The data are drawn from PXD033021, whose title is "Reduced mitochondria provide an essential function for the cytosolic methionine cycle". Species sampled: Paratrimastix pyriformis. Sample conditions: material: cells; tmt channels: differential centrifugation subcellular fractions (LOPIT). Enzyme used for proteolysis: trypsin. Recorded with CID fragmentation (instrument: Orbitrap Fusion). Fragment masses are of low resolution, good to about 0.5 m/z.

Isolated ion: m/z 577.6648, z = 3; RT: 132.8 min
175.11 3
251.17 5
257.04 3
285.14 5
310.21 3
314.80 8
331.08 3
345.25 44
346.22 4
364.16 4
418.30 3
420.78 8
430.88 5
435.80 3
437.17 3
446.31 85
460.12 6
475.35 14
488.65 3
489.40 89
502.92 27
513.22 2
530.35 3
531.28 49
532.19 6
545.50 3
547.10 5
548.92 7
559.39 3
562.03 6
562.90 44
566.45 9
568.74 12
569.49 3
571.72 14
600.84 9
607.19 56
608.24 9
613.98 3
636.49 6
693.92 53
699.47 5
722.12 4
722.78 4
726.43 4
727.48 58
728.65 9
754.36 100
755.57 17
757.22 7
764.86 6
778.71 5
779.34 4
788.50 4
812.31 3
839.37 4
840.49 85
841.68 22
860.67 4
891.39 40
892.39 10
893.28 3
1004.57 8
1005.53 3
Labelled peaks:
y1: 175.11
b4(2+): 314.80
y3: 345.25
b2: 418.30
b6(2+): 420.78
y7(2+): 446.31
y4: 460.12
b7(2+): 489.40
y8(2+): 502.92
b3: 531.28
b3 13C: 532.19
b8(2+): 562.90
parent-18(3+): 571.72
y10(2+): 600.84
y5: 607.19
y5 13C: 608.24
b9(2+): 636.49
b10(2+): 693.92
a5: 699.47
b5: 727.48
b5 13C: 728.65
y6: 754.36
b6: 840.49
b6 13C: 841.68
y7: 891.39
y7 13C: 892.39
y8: 1004.57
y8 13C: 1005.53
Rank 1: (tmt)-TSIPVLHFFDGLR
Confidence: 99%
Molecular formula: C79[13C]4H128N19[15N]O20
Explained intensity: 83%
Bond coverage: 10 of 12
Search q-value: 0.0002